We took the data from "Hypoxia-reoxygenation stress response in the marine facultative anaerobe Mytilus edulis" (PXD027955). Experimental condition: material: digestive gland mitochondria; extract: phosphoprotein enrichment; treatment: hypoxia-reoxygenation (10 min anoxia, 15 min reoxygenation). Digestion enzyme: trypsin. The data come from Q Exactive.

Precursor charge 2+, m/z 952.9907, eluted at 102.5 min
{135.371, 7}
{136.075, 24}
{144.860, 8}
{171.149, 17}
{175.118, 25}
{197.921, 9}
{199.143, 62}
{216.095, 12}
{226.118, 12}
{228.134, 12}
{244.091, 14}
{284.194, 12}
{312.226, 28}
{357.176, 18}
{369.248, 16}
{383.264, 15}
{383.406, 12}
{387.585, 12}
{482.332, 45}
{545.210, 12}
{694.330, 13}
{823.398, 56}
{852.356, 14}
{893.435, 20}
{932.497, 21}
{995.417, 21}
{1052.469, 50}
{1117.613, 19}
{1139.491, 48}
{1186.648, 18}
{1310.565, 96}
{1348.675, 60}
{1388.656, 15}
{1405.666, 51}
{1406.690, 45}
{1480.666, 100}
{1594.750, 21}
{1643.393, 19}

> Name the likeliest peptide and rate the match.
VVIIGIGNSGGDMSTELSR - very strong, 99%

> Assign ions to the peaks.
175.118 (y1); 823.398 (y7); 1052.469 (y10); 1139.491 (y11); 1310.565 (y13); 1480.666 (y15); 199.143 (b2); 312.226 (b3); 482.332 (b5); 171.149 (a2); 228.134 (int GIG); 284.194 (int IIG); 383.264 (int VIIG)

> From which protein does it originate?
Flavin-containing monooxygenase (MEDL_22061, A0A8S3RID3), residues 185 to 203.